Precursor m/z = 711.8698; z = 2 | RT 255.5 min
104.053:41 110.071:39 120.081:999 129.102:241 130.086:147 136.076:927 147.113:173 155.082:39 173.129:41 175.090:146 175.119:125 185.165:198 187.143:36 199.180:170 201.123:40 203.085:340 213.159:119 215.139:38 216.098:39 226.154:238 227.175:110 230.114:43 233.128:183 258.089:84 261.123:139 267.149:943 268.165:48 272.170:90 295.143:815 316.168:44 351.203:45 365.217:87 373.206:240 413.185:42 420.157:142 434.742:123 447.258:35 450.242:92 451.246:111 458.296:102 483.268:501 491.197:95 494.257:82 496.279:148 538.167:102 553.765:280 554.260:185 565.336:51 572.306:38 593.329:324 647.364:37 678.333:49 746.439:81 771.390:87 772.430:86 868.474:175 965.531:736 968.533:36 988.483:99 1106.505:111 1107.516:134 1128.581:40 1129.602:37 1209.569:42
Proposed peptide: FFYPPGIEVPKE (strong)
Mods: none; Chemical formula: C71H99N13O18; Mass error: +1.4 ppm; Intensity explained: 61%; Bonds covered: 4 of 11; Source protein: GyrI-like small molecule binding domain-containing protein (TRIADDRAFT_53491, B3RPD1); Order taken from the database: P5-V9, P10-E12
What each peak is:
  120.081 immonium F
  136.076 immonium Y
  155.082 internal PG
  226.154 internal PK
  233.128 internal YP-CO
  261.123 internal YP
  267.149 a2
  268.165 internal PGI
  295.143 b2
  365.217 internal PPGI
  373.206 y3
  434.742 y8 2+
  483.268 y9 2+
  494.257 internal PPGIE
  496.279 internal PGIEV
  593.329 internal PPGIEV
  868.474 y8
  965.531 y9
  1128.581 y10

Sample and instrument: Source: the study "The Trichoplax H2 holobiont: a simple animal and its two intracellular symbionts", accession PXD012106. The sample is from Trichoplax sp. H2. The sample: material: whole animals. Peptides were produced with trypsin as the protease. The spectra come from Q Exactive, and fragmentation was by HCD.